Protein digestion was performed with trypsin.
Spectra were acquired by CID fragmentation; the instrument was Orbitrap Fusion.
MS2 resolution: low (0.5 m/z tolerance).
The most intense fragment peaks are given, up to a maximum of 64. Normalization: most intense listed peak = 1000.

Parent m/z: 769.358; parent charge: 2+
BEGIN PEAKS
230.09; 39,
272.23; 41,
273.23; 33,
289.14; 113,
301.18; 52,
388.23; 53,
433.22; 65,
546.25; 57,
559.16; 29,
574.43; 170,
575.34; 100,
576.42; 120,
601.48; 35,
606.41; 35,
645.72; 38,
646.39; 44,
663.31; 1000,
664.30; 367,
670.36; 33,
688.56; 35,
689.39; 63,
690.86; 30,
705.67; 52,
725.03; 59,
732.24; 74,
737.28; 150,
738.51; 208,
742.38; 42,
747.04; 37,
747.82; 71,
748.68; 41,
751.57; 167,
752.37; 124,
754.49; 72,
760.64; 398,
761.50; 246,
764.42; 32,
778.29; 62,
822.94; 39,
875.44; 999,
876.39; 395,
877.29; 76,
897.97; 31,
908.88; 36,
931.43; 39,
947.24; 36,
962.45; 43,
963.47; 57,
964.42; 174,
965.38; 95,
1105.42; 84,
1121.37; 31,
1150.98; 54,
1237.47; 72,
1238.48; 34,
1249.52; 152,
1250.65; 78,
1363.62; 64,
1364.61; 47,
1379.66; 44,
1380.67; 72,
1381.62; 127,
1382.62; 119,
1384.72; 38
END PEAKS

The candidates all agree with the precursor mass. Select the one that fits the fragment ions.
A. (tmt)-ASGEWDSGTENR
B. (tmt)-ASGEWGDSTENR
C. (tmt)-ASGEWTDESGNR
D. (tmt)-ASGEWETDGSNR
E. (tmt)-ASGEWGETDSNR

A.

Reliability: 99%
Annotation: 272.23 = y2-NH3, 289.14 = y2, 301.18 = b1, 388.23 = b2, 546.25 = a4, 559.16 = y5-NH3, 574.43 = b4, 576.42 = y5, 663.31 = y6, 664.30 = y6 isotope, 742.38 = b5-H2O, 760.64 = precursor-H2O 2+, 778.29 = y7, 875.44 = b6, 876.39 = b6 isotope, 962.45 = b7, 964.42 = y8, 965.38 = y8 isotope, 1237.47 = y11, 1238.48 = y11 isotope, 1249.52 = b10, 1250.65 = b10 isotope, 1363.62 = b11, 1364.61 = b11 isotope